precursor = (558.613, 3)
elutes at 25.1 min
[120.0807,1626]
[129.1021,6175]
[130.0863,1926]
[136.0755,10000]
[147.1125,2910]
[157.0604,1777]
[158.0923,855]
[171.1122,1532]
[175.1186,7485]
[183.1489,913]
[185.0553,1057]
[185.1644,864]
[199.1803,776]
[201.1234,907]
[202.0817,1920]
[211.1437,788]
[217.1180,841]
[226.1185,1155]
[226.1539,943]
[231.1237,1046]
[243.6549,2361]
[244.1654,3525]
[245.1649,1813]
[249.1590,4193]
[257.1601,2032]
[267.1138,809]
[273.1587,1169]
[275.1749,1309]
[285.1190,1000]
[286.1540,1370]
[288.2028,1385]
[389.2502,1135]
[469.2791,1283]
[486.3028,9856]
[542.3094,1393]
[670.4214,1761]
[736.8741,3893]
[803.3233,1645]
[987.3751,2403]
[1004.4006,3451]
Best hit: SNGANRDSSDLAPTLR
ID confidence: 90%
Theoretical neutral mass: 1672.8129 Da | Intensity explained: 42% | Cleavages seen: 6 of 15 | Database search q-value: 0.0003 | Order not shown by the fragments: S1-N2, G3-D10, L11-A12
Marked peaks: y(1) = 175.1186; y(2) = 288.2028; y(3) = 389.2502; y(4) = 486.3028; y(4)²⁺ = 243.6549; y(6) = 670.4214; y(14)²⁺ = 736.8741; b(2) = 202.0817; b(10) = 1004.4006; y(1)-NH3 = 158.0923; y(4)-NH3 = 469.2791; b(2)-NH3 = 185.0553; b(10)-NH3 = 987.3751

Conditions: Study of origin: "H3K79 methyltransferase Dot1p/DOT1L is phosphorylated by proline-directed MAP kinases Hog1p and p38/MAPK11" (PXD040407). The sample comes from Saccharomyces cerevisiae. Conditions of this sample: material: purified Dot1p protein (gel band). Proteolysis: trypsin. The instrument used was Q Exactive HF.